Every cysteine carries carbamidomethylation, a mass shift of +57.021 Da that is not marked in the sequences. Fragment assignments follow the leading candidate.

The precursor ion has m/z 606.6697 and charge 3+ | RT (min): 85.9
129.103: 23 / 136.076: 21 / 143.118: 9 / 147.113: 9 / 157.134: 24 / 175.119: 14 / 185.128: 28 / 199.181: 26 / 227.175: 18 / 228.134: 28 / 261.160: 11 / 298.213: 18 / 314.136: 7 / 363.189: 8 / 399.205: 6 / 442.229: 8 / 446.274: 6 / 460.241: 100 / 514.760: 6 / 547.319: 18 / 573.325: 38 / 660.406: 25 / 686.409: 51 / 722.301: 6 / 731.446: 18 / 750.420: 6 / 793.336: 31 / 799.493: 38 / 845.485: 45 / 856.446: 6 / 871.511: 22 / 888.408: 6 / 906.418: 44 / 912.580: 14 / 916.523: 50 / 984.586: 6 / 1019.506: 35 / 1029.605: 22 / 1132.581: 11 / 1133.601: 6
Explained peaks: 147.113 is y1; 363.189 is y3; 460.241 is y4; 573.325 is y5; 686.409 is y6; 799.493 is y7; 912.580 is y8; 722.301 is b6; 793.336 is b7; 906.418 is b8; 1019.506 is b9; 1132.581 is b10; 129.103 is y1-18; 442.229 is y4-18; 888.408 is b8-18; 157.134 is AL-28 internal; 185.128 is AL internal; 199.181 is LL-28 internal; 227.175 is LL internal; 298.213 is ALL internal; 314.136 is PSE internal; 136.076 is imm(Y)
ID: YKEDGEALLILLPSEK (confidence 99%)
PTMs: none | Chemical formula: C83H136N18O27 | Calculated monoisotopic mass: 1816.9822 Da | Share of listed intensity explained: 65% | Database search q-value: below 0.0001 | Protein: Probable ATP-dependent RNA helicase DDX10 (DDX10, Q13206) | Location: 409-424 | Taxon: Homo sapiens | Observed mass: 1816.987 Da | Order not fixed by the main ion series: Y1-E6, S14-E15

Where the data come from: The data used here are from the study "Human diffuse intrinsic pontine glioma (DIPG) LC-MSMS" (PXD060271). Origin (species): Homo sapiens. Sample details: material: cells; extract: anti-Flag immunoprecipitation. Enzyme: trypsin. Instrument: Q Exactive HF (fragmentation by HCD).